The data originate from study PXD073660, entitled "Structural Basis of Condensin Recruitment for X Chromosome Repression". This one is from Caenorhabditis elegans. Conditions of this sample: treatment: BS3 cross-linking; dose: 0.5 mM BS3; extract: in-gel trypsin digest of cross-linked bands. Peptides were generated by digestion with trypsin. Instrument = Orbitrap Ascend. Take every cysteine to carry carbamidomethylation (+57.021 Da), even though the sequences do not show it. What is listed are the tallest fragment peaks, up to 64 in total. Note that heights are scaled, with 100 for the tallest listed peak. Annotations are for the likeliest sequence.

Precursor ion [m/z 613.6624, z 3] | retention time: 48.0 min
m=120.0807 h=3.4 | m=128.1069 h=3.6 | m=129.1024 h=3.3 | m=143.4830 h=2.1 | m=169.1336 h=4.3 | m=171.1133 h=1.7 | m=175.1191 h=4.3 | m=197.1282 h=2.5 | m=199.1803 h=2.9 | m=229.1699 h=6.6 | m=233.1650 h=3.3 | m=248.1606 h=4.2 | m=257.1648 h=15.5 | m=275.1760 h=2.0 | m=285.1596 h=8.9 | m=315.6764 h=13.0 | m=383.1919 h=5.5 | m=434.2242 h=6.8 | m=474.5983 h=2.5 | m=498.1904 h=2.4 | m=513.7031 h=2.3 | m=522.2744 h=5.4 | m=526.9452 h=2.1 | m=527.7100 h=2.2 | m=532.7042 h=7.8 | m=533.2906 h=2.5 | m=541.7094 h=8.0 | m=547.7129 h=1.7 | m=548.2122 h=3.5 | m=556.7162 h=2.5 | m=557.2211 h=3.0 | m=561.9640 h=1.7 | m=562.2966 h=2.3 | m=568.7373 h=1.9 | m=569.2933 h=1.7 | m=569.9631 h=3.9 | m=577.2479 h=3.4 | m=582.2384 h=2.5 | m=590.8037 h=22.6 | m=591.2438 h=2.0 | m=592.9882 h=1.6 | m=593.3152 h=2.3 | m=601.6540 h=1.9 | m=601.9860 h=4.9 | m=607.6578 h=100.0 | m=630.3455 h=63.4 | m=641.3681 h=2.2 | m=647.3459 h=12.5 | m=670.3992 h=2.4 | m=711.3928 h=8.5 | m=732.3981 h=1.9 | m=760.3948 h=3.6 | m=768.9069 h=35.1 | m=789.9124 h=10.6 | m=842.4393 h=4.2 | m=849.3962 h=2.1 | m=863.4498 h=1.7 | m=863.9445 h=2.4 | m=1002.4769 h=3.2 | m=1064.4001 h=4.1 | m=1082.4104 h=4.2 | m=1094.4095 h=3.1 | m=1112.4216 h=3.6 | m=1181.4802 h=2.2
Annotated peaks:
ion	m/z
y1	175.1191
y5	670.3992
y8^2	522.2744
y9^2	590.8037
y10^2	647.3459
y11^2	711.3928
y11^3	474.5983
y12^2	768.9069
y13^2	842.4393
y13^3	561.9640
y12-NH3^2	760.3948
b2-H2O	285.1596
b5-H2O	641.3681
a1	128.1069
a2	275.1760
prec-H2O^3	607.6578
F immonium	120.0807
y13^3 isotope	562.2966
Top candidate: (ac)-LFDKIHCVNPEIRR 85%; or another sequence or form 15%
Molecular formula: C81H131N25O22S; Calculated monoisotopic mass: 1837.9621 Da; Precursor mass error: +1.8 ppm; Bond coverage: 8 of 13; Taxon: Caenorhabditis elegans; Stretches of unproven order: C7-N9, P10-R13